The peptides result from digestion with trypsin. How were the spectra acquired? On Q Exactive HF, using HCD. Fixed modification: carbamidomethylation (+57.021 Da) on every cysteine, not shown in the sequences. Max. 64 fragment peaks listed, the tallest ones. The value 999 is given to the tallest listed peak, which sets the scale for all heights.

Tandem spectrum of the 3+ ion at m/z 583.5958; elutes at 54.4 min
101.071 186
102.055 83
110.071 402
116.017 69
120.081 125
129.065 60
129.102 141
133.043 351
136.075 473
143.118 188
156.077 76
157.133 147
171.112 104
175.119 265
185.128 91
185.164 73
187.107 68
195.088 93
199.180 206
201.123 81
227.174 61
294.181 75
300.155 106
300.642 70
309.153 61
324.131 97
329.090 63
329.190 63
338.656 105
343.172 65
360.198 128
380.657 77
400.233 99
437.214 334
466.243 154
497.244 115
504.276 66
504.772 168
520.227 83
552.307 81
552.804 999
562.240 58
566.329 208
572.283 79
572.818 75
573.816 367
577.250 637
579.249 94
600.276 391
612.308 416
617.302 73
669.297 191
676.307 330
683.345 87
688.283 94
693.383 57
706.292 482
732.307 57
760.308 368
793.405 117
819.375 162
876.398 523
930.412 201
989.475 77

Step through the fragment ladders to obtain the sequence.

Given a precursor m/z of 583.5958 and a charge of 3+, the neutral mass equals 1747.766 Da.

Stepping through the y ions from the C-terminus, beginning from water plus a proton (19.018):
y1 175.119: +156.101 = R
y3 360.198: +185.079 = perhaps A + N, or G + Q (order unknown)
y4 520.227: +160.029 = C(+57.02)
y5 577.250: +57.023 = G
y6 706.292: +129.042 = E
y7 819.375: +113.083 = L/I
y8 876.398: +57.023 = G
y9 989.475: +113.077 = L/I
Intact peptide (MH+) less the final y ion: 759.30 = a gap, left open

Here is the b series, read from the N-terminus and starting from a proton (1.007):
b2 195.088: +194.081 = perhaps G + H (order unknown)
b3 324.131: +129.043 = E
b4 437.214: +113.083 = L/I
b5 600.276: +163.062 = Y
b6 760.308: +160.032 = C(+57.02)
b8 930.412: +170.104 = perhaps A + V, or G + L/I (order unknown)

Putting the steps together: <gap 194.081>ELYCLGLEGC<gap 185.079>R. This is not a full sequence. L is written for L/I.

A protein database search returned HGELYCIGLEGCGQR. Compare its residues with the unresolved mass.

194.081: HG, 194.080 by calculation
185.079: GQ, 185.080 by calculation
The peptide's calculated mass is 1747.777 Da.

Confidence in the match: 90%
Peaks accounted for: 101.071: Imm-Q; 102.055: Imm-E; 110.071: Imm-H; 133.043: Imm-C(cam); 136.075: Imm-Y; 143.118: IG-CO internal; 171.112: IG internal; 175.119: y1+; 195.088: b2+; 300.155: GEL internal; 300.642: b5++; 324.131: b3+; 343.172: y3-NH3+; 360.198: y3+; 380.657: b6++; 437.214: b4+; 520.227: y4+; 572.283: a5+; 577.250: y5+; 600.276: b5+; 688.283: y6-H2O+; 706.292: y6+; 732.307: a6+; 760.308: b6+; 819.375: y7+; 876.398: y8+; 930.412: b8+; 989.475: y9+